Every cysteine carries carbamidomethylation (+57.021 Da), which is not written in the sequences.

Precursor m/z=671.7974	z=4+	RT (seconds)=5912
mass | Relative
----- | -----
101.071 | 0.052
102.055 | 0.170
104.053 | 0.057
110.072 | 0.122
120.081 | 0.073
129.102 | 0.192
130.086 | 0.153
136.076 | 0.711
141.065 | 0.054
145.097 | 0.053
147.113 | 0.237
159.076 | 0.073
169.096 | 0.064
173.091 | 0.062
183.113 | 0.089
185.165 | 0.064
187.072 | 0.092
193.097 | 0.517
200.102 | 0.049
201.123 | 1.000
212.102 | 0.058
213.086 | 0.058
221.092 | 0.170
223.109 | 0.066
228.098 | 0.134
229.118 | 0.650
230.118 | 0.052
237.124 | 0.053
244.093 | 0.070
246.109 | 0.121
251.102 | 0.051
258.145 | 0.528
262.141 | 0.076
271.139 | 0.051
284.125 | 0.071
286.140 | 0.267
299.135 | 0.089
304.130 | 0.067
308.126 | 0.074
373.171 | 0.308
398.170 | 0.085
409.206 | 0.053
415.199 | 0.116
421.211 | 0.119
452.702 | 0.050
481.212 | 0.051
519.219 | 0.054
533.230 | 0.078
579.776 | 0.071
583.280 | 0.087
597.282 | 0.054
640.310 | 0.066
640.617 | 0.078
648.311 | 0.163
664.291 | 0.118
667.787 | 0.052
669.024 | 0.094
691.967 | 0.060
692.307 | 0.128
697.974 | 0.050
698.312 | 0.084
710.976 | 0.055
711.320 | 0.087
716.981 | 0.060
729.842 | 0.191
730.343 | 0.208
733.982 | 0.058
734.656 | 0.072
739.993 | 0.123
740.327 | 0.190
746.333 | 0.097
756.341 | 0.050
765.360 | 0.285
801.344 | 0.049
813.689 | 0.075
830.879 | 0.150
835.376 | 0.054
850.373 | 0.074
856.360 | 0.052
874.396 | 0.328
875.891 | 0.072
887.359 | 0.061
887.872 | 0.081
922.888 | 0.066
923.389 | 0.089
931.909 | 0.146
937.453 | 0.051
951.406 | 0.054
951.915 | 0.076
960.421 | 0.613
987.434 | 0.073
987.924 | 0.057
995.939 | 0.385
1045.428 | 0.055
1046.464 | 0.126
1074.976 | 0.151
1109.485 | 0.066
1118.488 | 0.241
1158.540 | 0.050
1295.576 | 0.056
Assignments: y1 (147.113) | y2 (262.141) | y3 (409.206) | y5 (597.282) | y10 (1158.540) | y10++ (579.776) | y11++ (648.311) | y12++ (729.842) | y13++ (765.360) | y14++ (830.879) | y15++ (874.396) | y16++ (931.909) | y17++ (960.421) | y17+++ (640.617) | y18++ (995.939) | y18+++ (664.291) | y19++ (1046.464) | y19+++ (697.974) | y20++ (1074.976) | y20+++ (716.981) | y21++ (1118.488) | b2 (229.118) | b3 (286.140) | y1-H2O (129.102) | y1-NH3 (130.086) | y16-NH3++ (923.389) | y17-H2O++ (951.406) | y17-NH3++ (951.915) | y18-NH3++ (987.434) | y21-H2O++ (1109.485) | a2 (201.123) | a3 (258.145) | internal-GT-H2O (141.065) | internal-TA-CO (145.097) | internal-GT (159.076) | internal-TA (173.091) | internal-EG (187.072) | internal-GY-CO (193.097) | internal-GY (221.092) | internal-YS-CO (223.109) | internal-SGT-H2O (228.098) | internal-AGD (244.093) | internal-SGT (246.109) | internal-YS (251.102) | internal-GYS (308.126) | imm(E) (102.055) | imm(M) (104.053) | imm(H) (110.072) | imm(F) (120.081) | imm(Y) (136.076) | y19+++ isotope (698.312) | y12++ isotope (730.343)
Peptide call: VEGYSGTAGDSMAYHNGRSFSTFDK
Est. probability: 99%
Modifications: none
Theoretical neutral mass: 2683.1609 Da
Error: -0.1 ppm
Matched intensity: 72%
From protein: Tenascin (TNC, P24821)
Residues whose order the peaks leave open: V1-E2, N16-F20, S21-T22

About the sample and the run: This one is from Homo sapiens. Recorded for this sample: material: colorectal tissue, microdissected cells (FFPE); clinical group: adenoma. Proteins were digested with trypsin. Tandem mass spectra were obtained by HCD.